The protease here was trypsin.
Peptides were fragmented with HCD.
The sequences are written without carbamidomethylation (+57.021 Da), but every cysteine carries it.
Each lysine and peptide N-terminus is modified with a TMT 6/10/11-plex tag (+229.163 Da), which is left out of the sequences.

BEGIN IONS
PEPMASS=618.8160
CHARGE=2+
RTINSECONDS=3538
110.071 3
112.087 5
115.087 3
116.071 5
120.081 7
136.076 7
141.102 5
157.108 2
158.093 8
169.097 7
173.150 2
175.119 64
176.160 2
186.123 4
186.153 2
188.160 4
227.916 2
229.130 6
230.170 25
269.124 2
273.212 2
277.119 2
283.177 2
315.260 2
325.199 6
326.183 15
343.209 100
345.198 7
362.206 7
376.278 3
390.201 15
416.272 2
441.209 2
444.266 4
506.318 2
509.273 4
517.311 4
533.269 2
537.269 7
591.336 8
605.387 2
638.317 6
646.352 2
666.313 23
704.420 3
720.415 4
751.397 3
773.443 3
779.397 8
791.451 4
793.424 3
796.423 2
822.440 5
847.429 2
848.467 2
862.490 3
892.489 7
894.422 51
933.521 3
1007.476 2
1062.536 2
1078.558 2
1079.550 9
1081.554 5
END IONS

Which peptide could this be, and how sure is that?
1. CFELDPAR (prob. 0.99)

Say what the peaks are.
343.209 → y3
175.119 → y1
894.422 → b5
230.170 → whole tag
666.313 → b3
390.201 → b1
326.183 → y3-NH3
158.093 → y1-NH3
779.397 → b4
169.097 → PA internal
537.269 → b2
362.206 → a1
120.081 → imm. F
325.199 → y3-H2O
229.130 → y2-NH3
638.317 → a3
141.102 → PA-CO internal
112.087 → imm. R-NH3
509.273 → a2
751.397 → a4
441.209 → y4-NH3
277.119 → FE internal
157.108 → y1-H2O
847.429 → y7